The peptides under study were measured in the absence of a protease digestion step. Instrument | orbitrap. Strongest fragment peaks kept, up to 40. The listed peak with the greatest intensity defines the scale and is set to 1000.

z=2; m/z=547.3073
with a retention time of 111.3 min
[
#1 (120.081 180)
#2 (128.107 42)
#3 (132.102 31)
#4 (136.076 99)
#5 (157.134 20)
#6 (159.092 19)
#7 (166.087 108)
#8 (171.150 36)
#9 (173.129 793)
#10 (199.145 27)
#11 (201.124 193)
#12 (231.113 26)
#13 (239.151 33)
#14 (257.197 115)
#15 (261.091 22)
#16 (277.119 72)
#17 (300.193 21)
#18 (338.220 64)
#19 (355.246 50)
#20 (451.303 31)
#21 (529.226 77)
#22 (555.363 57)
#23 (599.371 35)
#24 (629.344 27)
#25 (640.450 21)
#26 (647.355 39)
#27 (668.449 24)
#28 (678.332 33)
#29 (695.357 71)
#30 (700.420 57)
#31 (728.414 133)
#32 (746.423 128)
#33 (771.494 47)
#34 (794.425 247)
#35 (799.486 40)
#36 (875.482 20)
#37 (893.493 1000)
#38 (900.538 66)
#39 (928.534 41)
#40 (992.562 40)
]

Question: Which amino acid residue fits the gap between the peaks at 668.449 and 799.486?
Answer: A residue mass of 131.040, that of methionine (M), matches the observed gap of 131.037.

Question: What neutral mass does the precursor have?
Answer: Applying (m/z − 1.00728) × 2 yields 1092.600 Da.

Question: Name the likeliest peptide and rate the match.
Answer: TVVVRIMEF (firm, 99%)

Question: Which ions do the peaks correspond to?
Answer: [(120.081, "imm F"), (166.087, "y1"), (171.150, "int. VV-CO"), (173.129, "a2"), (199.145, "int. VV"), (201.124, "b2"), (261.091, "int. ME"), (277.119, "y2-H2O"), (300.193, "b3"), (355.246, "int. VVR"), (555.363, "b5"), (640.450, "a6"), (668.449, "b6"), (678.332, "y5-NH3"), (695.357, "y5"), (771.494, "a7"), (794.425, "y6"), (799.486, "b7"), (875.482, "y7-H2O"), (893.493, "y7"), (900.538, "a8"), (928.534, "b8"), (992.562, "y8")]

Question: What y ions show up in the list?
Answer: y1, y5, y6, y7 and y8.

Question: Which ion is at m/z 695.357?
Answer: That peak, m/z 695.357, is y5: the last 5 residues (RIMEF), charge 1+.